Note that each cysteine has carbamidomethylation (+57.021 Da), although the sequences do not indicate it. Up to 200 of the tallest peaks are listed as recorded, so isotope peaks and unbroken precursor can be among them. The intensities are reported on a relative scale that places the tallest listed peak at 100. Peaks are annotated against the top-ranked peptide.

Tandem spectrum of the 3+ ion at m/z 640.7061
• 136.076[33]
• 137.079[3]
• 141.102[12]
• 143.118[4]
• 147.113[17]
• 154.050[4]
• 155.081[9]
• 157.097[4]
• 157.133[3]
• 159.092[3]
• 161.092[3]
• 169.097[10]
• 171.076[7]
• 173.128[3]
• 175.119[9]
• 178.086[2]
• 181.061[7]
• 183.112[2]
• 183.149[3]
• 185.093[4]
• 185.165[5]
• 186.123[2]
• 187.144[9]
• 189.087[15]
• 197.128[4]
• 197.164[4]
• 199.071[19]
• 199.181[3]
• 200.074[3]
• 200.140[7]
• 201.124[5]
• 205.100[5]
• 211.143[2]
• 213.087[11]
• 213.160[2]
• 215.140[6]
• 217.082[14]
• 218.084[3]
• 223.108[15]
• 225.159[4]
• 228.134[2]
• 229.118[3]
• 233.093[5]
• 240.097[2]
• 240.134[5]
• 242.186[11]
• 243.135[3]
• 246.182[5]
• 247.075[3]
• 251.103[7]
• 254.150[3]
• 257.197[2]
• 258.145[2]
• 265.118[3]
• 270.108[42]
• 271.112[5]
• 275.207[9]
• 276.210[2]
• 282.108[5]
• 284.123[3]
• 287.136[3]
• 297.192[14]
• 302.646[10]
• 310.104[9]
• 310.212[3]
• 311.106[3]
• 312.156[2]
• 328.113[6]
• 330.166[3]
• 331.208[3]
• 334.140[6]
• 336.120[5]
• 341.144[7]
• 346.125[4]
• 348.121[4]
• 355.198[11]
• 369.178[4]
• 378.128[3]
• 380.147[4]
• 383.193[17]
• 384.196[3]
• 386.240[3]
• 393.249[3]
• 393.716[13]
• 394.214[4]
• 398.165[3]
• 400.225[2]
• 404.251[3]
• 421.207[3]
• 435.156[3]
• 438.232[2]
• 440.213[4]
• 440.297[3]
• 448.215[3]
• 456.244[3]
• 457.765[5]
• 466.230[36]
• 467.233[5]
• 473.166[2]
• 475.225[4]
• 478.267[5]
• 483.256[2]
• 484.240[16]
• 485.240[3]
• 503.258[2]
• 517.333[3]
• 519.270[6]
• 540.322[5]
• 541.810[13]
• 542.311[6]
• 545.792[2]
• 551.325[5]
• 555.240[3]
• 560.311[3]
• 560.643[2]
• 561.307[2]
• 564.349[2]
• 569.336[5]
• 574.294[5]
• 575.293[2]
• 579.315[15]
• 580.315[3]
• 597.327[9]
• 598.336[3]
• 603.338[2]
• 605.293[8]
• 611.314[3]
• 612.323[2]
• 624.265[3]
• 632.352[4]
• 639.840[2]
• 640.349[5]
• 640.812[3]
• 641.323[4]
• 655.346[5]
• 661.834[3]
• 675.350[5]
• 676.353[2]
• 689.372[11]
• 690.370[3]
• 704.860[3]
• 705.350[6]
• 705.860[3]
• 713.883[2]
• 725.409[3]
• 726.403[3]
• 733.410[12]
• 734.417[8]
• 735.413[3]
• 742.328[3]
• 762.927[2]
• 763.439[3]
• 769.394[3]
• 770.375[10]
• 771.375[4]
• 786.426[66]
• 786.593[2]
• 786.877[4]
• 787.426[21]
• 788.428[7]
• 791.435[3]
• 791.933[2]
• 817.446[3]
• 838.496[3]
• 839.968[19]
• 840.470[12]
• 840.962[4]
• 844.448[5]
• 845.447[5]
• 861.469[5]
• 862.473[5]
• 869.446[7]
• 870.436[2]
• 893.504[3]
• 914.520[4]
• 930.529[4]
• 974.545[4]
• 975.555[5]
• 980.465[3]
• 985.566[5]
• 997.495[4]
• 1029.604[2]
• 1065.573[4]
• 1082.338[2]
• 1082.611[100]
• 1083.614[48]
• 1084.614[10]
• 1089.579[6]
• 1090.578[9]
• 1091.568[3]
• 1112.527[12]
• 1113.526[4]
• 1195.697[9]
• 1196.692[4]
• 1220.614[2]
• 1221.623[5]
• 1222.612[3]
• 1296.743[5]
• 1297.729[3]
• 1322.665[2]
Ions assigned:
| m/z | ion |
|---|---|
| 175.119 | y1+ +R |
| 519.270 | y4+ +GTW |
| 632.352 | y5+ +L |
| 689.372 | y6+ +G |
| 786.426 | y7+ +P |
| 393.716 | y7++ |
| 914.520 | y8+ +K |
| 457.765 | y8++ |
| 985.566 | y9+ +A |
| 1082.611 | y10+ +P |
| 541.810 | y10++ |
| 1195.697 | y11+ +I |
| 1296.743 | y12+ +T |
| 762.927 | y14++ +DL |
| 791.435 | y15++ +G |
| 839.968 | y16++ +P |
| 560.311 | y16+++ |
| 242.186 | b2+ +LK |
| 838.496 | b8+ |
| 769.394 | y7-NH3+ |
| 225.159 | b2-NH3+ |
| 228.134 | internal GLG |
| 270.108 | internal PGD |
| 297.192 | internal PAK |
| 312.156 | internal DLT-H2O |
| 330.166 | internal DLT |
| 383.193 | internal PGDL |
| 484.240 | internal PGDLT |
| 564.349 | internal PAKPGL |
| 597.327 | internal PGDLTI |
| 159.092 | immonium W |
| 271.112 | internal PGD isotope |
| 384.196 | internal PGDL isotope |
| 394.214 | y7++ isotope |
| 485.240 | internal PGDLT isotope |
| 542.311 | y10++ isotope |
| 560.643 | y16+++ isotope |
| 598.336 | internal PGDLTI isotope |
| 690.370 | y6+ isotope |
| 787.426 | y7+ isotope |
| 788.428 | y7+ 2nd isotope |
| 791.933 | y15++ isotope |
| 840.470 | y16++ isotope |
| 1083.614 | y10+ isotope |
| 1084.614 | y10+ 2nd isotope |
| 1196.692 | y11+ isotope |
Peptide: LKPGDLTIPAKPGLGTWR
Assignment confidence: 99%
Mods: none; Elemental formula: C89H146N24O23; Calculated mass: 1919.0993 Da; Mass error: -1.5 ppm; Matched intensity: 41%; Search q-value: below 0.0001; Taxon: Echinococcus multilocularis; Neutral mass: 1919.096 Da; Residues the ladder does not order: L1-K2, D5-L6, G15-W17

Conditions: The sample originates from Echinococcus multilocularis. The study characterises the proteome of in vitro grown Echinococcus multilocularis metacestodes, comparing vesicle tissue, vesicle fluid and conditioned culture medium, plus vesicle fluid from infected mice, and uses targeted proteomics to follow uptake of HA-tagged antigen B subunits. Conditions of this sample: material: metacestode vesicle tissue; method: nanoLC C18, Q Exactive, data-dependent label-free. The digestion used trypsin. Which fragmentation method? HCD.